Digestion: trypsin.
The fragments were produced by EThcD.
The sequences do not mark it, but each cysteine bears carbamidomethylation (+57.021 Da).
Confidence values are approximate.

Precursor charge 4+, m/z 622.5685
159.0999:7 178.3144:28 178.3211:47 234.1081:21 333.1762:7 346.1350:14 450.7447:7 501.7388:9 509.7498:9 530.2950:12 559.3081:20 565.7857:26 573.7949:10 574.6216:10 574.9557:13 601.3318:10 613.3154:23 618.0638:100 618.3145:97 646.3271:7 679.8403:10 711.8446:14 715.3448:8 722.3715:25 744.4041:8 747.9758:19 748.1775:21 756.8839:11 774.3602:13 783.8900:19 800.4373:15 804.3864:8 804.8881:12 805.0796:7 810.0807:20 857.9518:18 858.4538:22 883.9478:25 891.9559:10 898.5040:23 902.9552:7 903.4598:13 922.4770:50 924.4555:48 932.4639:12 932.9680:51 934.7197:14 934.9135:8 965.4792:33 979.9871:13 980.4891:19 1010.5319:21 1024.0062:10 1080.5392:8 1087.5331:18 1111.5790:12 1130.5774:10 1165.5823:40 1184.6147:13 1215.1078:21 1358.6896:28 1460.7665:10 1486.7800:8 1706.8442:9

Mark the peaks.
509.7498: y8(2+) | 573.7949: y9(2+) +K | 891.9559: y15(2+) | 1087.5331: y18(2+) +VEY | 159.0999: z1 +R | 530.2950: z4 +SQR | 774.3602: z6 +ED | 501.7388: z8(2+) +LD | 783.8900: z13(2+) | 883.9478: z15(2+) +LS | 965.4792: z16(2+) +Y | 559.3081: c5 | 722.3715: c6 +Y | 922.4770: c8 +LS | 1130.5774: c10 +AH | 1358.6896: c12 +LD | 1486.7800: c13 +K | 800.4373: c14(2+) +L | 857.9518: c15(2+) +D | 979.9871: c17(2+) +ED | 1165.5823: c20(2+) +SQR | 646.3271: z5+H | 618.0638: prec-H2O(4+) | 618.3145: prec-NH3(4+) | 858.4538: c15(2+)+i | 980.4891: c17(2+)+i

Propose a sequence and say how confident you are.
* EALVEYLSAHLDKLDEDSQRR (0.99)